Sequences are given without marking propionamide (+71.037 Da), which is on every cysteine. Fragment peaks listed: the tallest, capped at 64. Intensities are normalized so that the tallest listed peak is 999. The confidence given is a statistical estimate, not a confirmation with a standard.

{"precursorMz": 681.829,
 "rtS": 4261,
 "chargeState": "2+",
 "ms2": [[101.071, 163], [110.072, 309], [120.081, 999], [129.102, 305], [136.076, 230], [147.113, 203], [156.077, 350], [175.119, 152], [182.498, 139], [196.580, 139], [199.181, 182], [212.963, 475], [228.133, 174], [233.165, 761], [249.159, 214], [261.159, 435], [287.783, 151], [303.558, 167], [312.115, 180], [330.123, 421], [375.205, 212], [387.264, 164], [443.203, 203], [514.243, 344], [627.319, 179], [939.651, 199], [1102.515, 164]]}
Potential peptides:
1. FLNMETIALCH, confident
Elemental formula: C60H95N15O17S2
Bonds covered: 7 of 10
Taxon: Bos taurus
Precursor neutral mass: 1361.643 Da
Order not fixed by the main ion series: F1-L2, M4-T6
Ions assigned: 156.077: y1; 330.123: y2; 443.203: y3; 514.243: y4; 627.319: y5; 1102.515: y9; 261.159: b2; 375.205: b3; 312.115: y2-18; 233.165: a2; 228.133: int(LN); 110.072: imm H; 120.081: imm F

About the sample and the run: The biological material was derived from Bos taurus. Recorded for this sample: strain: German Holstein; material: kidney cortex and medulla; medium: total mixed ration, 15% crude protein. Digest: trypsin. Data were collected on Q Exactive HF.